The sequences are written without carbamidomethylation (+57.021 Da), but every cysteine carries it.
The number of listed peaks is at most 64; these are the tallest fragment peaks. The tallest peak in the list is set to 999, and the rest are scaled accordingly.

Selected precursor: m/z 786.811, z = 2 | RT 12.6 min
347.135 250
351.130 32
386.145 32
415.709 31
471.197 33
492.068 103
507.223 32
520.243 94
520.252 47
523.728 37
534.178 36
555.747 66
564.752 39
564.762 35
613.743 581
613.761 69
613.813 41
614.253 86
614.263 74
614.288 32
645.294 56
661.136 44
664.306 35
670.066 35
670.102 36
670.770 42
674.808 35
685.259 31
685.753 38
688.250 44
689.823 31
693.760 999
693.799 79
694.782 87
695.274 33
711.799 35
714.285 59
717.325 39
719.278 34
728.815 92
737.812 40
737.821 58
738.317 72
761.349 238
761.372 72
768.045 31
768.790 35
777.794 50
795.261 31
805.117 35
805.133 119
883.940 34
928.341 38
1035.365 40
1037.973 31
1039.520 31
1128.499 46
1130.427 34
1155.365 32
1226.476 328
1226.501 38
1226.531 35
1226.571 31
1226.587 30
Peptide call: SVCPGGSS(+79.97)PGSSSGGGR
Match confidence: 85%
Not ruled out: SVCPGGS(+79.97)SPGSSSGGGR 5%
Modifications: phosphorylation on S8
Formula: C56H94N21O28PS
Calculated mass: 1571.6035 Da
Cleavages seen: 6 of 16
Stretches of unproven order: S1-V2, P4-S7, G10-S11, S12-R17
Annotated peaks (best match): 347.14 (b3+); 520.25 (y6+); 564.75 (y14-H3PO4++); 613.74 (y14++); 664.31 (y8+); 685.26 (y15-NH3++); 693.76 (y15++); 714.29 (b8-H3PO4+); 737.82 (parent-H3PO4++); 738.32 (parent-H3PO4++ iso1); 761.35 (y9+); 777.79 (parent-H2O++); 928.34 (y10+); 1035.37 (b11-H2O+); 1128.50 (y14-H3PO4+); 1226.48 (y14+)

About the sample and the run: The sample was obtained from Homo sapiens. Sample conditions: strain: HEK293T; material: cell lysate; extract: TiO2 phosphopeptide enrichment. Digestion protease: trypsin.